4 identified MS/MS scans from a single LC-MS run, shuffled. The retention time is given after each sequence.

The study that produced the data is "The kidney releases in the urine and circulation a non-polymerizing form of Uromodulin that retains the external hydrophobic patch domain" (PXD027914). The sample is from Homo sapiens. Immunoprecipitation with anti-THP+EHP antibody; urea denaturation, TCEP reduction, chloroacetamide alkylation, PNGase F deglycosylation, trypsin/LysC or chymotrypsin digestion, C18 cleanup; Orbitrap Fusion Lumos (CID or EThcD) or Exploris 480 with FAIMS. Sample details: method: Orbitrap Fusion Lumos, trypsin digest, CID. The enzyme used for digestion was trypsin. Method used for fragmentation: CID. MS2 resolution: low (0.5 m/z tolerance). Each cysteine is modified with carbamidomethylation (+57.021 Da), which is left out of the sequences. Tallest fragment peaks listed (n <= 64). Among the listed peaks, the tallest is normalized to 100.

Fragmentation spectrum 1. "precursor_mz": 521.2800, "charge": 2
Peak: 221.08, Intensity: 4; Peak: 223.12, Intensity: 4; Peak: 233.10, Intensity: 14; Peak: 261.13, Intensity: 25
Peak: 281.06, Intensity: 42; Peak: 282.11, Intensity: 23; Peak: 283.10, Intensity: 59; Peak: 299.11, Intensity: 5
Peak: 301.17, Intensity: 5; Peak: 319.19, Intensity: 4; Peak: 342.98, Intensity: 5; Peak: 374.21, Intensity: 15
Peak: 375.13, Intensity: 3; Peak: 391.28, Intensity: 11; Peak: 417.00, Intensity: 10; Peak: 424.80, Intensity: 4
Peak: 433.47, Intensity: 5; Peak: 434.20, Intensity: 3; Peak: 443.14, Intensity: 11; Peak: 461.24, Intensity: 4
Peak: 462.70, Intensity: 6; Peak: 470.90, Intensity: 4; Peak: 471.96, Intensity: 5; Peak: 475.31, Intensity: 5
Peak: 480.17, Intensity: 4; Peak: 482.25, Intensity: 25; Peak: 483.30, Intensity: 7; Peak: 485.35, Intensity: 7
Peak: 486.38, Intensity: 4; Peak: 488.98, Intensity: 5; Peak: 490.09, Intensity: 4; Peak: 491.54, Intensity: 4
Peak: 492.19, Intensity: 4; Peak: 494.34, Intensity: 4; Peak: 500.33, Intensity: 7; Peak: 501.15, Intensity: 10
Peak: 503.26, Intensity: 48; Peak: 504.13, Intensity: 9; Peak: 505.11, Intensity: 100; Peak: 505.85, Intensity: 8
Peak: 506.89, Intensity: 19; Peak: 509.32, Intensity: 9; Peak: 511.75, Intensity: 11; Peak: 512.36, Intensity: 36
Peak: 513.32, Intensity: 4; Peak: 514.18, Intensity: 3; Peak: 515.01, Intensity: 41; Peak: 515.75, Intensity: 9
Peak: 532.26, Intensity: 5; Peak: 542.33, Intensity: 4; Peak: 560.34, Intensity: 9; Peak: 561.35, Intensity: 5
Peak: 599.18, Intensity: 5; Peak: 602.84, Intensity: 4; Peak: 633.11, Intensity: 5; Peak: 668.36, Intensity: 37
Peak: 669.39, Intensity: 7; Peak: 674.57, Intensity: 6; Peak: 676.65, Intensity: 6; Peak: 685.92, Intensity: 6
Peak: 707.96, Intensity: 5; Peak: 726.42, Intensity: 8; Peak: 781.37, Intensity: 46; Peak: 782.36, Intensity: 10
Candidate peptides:
- FLLWYSGR, strong
Fragment ions: y3 at 319.19; y4 at 482.25; y5 at 668.36; y6 at 781.37; y6++ at 391.28; b2 at 261.13; b3 at 374.21; b4 at 560.34; y3-H2O at 301.17; b4-H2O at 542.33; a2 at 233.10; parent-H2O++ at 512.36; b3 iso1 at 375.13; y4 iso1 at 483.30; b4 iso1 at 561.35; y5 iso1 at 669.39; y6 iso1 at 782.36
RT: 98.5 min

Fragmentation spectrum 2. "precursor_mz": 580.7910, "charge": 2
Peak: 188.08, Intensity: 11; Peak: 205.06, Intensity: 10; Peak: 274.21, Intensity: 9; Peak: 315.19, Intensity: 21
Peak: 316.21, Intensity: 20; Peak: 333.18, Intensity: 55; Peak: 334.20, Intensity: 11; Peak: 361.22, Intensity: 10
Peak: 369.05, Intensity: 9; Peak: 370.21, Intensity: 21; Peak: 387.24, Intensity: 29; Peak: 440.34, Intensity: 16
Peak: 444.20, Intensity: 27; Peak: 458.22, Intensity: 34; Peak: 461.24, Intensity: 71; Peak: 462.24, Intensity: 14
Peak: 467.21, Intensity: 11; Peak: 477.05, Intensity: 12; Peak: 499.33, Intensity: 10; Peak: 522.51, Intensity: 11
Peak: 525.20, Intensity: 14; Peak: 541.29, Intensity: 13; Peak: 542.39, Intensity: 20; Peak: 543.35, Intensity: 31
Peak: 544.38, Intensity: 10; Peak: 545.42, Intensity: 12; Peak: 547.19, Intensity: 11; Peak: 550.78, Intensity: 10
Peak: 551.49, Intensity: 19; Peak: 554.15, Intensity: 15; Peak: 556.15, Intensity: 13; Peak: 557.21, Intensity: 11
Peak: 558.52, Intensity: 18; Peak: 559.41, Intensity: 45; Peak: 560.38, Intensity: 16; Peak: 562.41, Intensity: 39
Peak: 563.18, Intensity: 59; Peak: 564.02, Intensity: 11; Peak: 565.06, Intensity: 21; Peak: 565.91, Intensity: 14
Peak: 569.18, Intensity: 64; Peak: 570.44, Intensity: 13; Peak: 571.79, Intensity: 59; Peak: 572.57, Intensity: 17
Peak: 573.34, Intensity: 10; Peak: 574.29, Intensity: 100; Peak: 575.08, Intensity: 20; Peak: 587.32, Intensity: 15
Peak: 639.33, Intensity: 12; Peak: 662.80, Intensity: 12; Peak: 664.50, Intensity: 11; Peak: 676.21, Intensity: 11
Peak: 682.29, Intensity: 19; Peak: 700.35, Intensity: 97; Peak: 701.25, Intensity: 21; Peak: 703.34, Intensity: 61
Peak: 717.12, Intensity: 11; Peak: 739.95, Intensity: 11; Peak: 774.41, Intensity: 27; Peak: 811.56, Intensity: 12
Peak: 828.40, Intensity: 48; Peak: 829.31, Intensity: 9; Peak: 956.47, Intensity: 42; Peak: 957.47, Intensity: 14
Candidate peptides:
- SWLAELQQW, very strong
Fragment ions: y1 at 205.06; y2 at 333.18; y3 at 461.24; y4 at 574.29; y5 at 703.34; y6 at 774.41; b2 at 274.21; b3 at 387.24; b4 at 458.22; b5 at 587.32; b6 at 700.35; b7 at 828.40; b8 at 956.47; y2-H2O at 315.19; y3-NH3 at 444.20; b6-H2O at 682.29; parent-H2O++ at 571.79; y3 iso1 at 462.24; b6 iso1 at 701.25; b7 iso1 at 829.31; b8 iso1 at 957.47
RT: 152.6 min

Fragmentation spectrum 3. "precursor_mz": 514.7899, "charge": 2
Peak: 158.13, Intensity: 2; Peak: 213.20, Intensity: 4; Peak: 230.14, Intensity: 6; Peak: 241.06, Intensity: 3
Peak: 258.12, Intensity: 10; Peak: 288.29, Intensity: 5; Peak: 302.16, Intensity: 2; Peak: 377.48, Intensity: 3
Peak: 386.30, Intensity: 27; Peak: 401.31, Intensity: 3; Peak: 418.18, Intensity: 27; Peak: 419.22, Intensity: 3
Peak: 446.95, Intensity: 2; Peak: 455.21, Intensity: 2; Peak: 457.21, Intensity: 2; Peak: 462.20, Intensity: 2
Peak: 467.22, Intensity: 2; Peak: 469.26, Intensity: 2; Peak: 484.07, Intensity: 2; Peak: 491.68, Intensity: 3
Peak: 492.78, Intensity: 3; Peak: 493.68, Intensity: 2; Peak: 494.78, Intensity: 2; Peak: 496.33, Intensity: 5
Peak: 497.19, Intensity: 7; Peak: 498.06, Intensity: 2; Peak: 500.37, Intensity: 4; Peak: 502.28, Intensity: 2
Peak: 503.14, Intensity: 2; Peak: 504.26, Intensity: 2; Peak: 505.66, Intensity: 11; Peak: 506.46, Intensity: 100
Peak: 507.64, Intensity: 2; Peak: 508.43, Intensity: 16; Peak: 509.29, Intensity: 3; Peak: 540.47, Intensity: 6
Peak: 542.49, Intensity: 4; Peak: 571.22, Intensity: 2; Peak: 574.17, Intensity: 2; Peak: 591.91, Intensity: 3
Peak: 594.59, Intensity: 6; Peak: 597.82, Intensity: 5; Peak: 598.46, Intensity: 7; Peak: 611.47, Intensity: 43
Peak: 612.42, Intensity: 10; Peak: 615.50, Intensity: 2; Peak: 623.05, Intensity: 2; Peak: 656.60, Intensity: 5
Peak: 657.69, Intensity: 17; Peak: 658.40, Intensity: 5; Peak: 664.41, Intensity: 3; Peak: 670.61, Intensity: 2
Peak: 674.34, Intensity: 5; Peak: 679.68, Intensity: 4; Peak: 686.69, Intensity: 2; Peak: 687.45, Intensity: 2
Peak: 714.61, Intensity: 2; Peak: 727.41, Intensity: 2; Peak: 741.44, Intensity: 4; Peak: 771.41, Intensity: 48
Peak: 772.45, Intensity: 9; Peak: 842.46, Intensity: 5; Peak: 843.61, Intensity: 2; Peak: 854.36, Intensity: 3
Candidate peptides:
- WACPLILR, very strong
Fragment ions: y2 at 288.29; y3 at 401.31; y5 at 611.47; y6 at 771.41; y6++ at 386.30; y7 at 842.46; b2 at 258.12; b3 at 418.18; b6 at 741.44; y4-H2O at 496.33; b4-H2O at 497.19; a2 at 230.14; parent-H2O++ at 505.66; b3 iso1 at 419.22; b4-H2O iso1 at 498.06; y5 iso1 at 612.42; y6 iso1 at 772.45; y7 iso1 at 843.61
RT: 82.3 min

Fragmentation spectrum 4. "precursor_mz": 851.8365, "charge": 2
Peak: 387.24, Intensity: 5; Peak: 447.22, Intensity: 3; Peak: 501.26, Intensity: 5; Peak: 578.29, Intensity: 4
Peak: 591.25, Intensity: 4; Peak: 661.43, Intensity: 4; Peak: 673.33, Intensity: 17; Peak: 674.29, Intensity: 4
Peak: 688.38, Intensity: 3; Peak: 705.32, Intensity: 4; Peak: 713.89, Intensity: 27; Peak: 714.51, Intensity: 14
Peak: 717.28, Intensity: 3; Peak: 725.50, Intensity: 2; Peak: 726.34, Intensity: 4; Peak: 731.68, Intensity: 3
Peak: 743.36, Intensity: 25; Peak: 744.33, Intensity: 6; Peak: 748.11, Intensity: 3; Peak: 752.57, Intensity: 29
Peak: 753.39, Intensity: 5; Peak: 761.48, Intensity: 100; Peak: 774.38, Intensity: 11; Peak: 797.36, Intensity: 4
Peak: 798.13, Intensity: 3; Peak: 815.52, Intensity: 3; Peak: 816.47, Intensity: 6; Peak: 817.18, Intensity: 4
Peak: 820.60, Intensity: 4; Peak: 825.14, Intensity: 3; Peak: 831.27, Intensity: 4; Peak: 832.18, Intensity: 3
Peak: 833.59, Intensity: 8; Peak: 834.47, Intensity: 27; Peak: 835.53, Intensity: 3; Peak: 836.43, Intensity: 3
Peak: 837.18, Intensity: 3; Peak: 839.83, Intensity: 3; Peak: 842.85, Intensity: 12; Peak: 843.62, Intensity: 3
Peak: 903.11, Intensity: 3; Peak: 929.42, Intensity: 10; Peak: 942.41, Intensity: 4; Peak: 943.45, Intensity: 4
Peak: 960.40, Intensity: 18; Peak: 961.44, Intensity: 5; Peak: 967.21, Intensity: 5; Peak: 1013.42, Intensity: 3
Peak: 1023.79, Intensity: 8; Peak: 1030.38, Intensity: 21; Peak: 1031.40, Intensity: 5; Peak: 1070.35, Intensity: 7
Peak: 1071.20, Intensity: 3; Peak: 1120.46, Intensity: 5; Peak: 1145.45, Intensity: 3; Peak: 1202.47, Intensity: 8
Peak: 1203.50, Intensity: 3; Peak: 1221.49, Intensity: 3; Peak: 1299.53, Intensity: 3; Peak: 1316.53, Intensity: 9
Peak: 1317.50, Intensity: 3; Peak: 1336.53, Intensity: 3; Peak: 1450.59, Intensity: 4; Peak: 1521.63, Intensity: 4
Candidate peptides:
- SLWNGDTGECTDNAY, very strong
Fragment ions: y6 at 743.36; y8 at 929.42; y9 at 1030.38; y10 at 1145.45; y11 at 1202.47; y12 at 1316.53; b3 at 387.24; b4 at 501.26; b6 at 673.33; b7 at 774.38; b8 at 831.27; b9 at 960.40; b10 at 1120.46; b11 at 1221.49; b12 at 1336.53; b13 at 1450.59; b14 at 1521.63; y6-NH3 at 726.34; y9-NH3 at 1013.42; y12-NH3 at 1299.53; b9-H2O at 942.41; b9-NH3 at 943.45; parent-H2O++ at 842.85; b6 iso1 at 674.29; y6 iso1 at 744.33; b8 iso1 at 832.18; b9 iso1 at 961.44; y9 iso1 at 1031.40; y12 iso1 at 1317.50
RT: 81.9 min